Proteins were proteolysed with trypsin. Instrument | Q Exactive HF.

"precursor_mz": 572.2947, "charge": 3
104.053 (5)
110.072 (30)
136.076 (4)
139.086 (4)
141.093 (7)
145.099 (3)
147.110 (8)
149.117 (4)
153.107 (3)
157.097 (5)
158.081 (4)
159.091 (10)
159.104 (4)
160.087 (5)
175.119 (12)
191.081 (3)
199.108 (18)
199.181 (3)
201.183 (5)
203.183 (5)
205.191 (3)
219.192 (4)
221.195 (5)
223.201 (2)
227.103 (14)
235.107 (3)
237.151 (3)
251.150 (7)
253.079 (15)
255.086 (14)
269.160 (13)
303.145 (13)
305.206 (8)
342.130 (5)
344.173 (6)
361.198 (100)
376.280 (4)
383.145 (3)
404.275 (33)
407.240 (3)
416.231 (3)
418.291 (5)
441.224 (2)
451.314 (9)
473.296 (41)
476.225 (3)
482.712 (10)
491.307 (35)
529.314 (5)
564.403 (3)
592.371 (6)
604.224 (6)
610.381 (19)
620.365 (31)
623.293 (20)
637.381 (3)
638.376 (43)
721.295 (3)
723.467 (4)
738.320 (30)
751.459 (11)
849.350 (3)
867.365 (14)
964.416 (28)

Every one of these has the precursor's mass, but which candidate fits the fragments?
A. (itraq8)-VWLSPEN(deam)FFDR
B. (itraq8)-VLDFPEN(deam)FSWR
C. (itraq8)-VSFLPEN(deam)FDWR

C ((itraq8)-VSFLPEN(deam)FDWR).

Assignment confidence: 0.99
Assigned peaks:
159.091  imm(W)
175.119  y1
199.108  int(PE-CO)
227.103  int(PE)
235.107  int(SF)
303.145  y4-H2O(2+)
342.130  int(PEN(deam))
344.173  y2-NH3
361.198  y2
376.280  a1
404.275  b1
473.296  b2-H2O
476.225  y3
482.712  y7(2+)
491.307  b2
604.224  int(PEN(deam)FD)
610.381  a3
620.365  b3-H2O
623.293  y4
638.376  b3
721.295  y5-NH3
723.467  a4
738.320  y5
751.459  b4
849.350  y6-H2O
867.365  y6
964.416  y7